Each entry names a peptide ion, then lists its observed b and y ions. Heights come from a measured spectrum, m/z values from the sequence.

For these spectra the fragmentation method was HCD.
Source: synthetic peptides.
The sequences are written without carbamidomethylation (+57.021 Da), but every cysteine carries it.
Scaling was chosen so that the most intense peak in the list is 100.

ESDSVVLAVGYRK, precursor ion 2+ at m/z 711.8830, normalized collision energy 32
147.113 (6)(y(1)) 217.082 (4)(b(2)) 332.109 (8)(b(3)) 419.141 (13)(b(4)) 453.282 (4)(y(8)^2) 518.209 (12)(b(5)) 523.299 (36)(y(4)) 546.332 (4)(y(10)^2) 603.846 (2)(y(11)^2) 617.278 (9)(b(6))
622.367 (32)(y(5)) 647.362 (4)(y(12)^2) 693.404 (72)(y(6)) 806.488 (91)(y(7)) 905.557 (100)(y(8)) 1004.625 (17)(y(9)) 1091.657 (11)(y(10)) 1206.684 (9)(y(11)) 1276.653 (2)(b(12))

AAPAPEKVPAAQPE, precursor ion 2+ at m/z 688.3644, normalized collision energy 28
148.060 (2)(y(1)) 240.134 (8)(b(3)) 245.113 (100)(y(2)) 311.171 (5)(b(4)) 373.172 (1)(y(3)) 533.282 (12)(y(10)^2) 566.311 (2)(b(12)^2) 612.299 (7)(y(6)) 617.327 (14)(y(12)^2) 764.430 (8)(b(8))
861.483 (2)(b(9)) 932.520 (2)(b(10)) 1003.557 (5)(b(11)) 1065.557 (14)(y(10)) 1131.616 (31)(b(12)) 1136.595 (1)(y(11)) 1233.647 (1)(y(12))

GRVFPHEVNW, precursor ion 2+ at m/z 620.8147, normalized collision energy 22
205.097 (13)(y(1)) 313.198 (2)(b(3)) 319.140 (35)(y(2)) 347.693 (6)(b(6)^2) 412.214 (39)(b(7)^2) 418.208 (8)(y(3)) 460.267 (28)(b(4)) 461.748 (45)(b(8)^2) 518.770 (100)(b(9)^2) 547.251 (6)(y(4))
557.319 (3)(b(5)) 684.310 (2)(y(5)) 694.378 (16)(b(6)) 781.363 (20)(y(6)) 823.421 (23)(b(7)) 922.489 (36)(b(8)) 1036.532 (5)(b(9))